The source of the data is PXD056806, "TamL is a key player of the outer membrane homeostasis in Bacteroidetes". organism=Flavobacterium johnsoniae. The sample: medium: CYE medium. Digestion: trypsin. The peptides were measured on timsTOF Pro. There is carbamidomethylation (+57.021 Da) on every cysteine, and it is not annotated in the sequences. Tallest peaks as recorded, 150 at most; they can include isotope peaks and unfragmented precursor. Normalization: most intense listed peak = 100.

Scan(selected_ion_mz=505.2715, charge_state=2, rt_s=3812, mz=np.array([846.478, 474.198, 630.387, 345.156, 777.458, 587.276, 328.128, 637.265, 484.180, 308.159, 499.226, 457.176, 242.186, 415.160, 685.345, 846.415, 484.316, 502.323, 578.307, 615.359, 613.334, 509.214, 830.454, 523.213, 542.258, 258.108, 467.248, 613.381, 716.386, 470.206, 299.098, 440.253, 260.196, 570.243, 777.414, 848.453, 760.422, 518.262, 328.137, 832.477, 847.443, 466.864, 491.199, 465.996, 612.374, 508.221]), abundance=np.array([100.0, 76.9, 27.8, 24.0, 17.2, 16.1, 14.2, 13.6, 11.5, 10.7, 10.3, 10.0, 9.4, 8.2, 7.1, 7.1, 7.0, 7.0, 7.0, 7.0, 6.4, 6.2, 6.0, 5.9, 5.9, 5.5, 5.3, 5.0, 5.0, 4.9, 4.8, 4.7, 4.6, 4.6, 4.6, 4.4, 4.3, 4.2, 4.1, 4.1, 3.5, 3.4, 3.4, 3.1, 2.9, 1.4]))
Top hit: YS(-18.01)FQELIK [high, 90%]
Modifications: dehydration on S2; Molecular formula: C49H72N10O13; Calculated monoisotopic mass: 1008.5280 Da; Precursor error: +0.4 ppm; Intensity explained: 61%; Measured neutral mass: 1008.528 Da; Stretches of unproven order: I7-K8
Ion assignments: 242.186 y2-H2O; 260.196 y2; 345.156 internal S(-18.01)FQ; 474.198 internal S(-18.01)FQE; 484.316 y4-H2O; 491.199 b4-NH3; 502.323 y4; 508.221 b4; 518.262 internal FQEL; 612.374 y5-H2O; 630.387 y5; 637.265 b5; 760.422 y6-NH3; 777.458 y6; 846.415 b7-NH3; 846.478 y7